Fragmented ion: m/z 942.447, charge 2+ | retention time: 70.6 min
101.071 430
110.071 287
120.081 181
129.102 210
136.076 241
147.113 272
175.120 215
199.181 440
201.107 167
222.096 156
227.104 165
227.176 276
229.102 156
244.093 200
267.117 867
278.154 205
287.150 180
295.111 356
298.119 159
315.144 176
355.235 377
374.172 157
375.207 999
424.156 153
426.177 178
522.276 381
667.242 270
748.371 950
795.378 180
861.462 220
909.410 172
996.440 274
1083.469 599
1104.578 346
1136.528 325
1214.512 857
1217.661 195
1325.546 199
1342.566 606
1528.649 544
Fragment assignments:
147.113  y1
278.154  y2
375.207  y3
522.276  y4
748.371  y6
861.462  y7
1104.578  y9
1217.661  y10
295.111  b2
424.156  b3
667.242  b5
1136.528  b9
129.102  y1-H2O
267.117  a2
201.107  PM-CO internal
227.104  PE internal
229.102  PM internal
244.093  EN internal
374.172  PEF internal
120.081  imm(F)
136.076  imm(Y)
Best candidate: MYENEIN[+0.9840]KLPEFPMK
Certainty: 95%
Modifications: deamidation on N7
Calculated mass: 1882.8845 Da
Cleavages seen: 10 of 14
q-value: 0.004
Precursor neutral mass: 1882.879 Da
Order not shown by the fragments: M1-Y2, N4-E5, N7-K8, P10-E11

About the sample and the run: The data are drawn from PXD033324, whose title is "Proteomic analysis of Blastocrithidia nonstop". Experimental condition: organism: Blastocrithidia nonstop; strain: p57; material: cells; extract: tryptic peptides (FASP). enzyme=trypsin. The instrument in this experiment was LTQ Orbitrap Elite; ions were fragmented by HCD.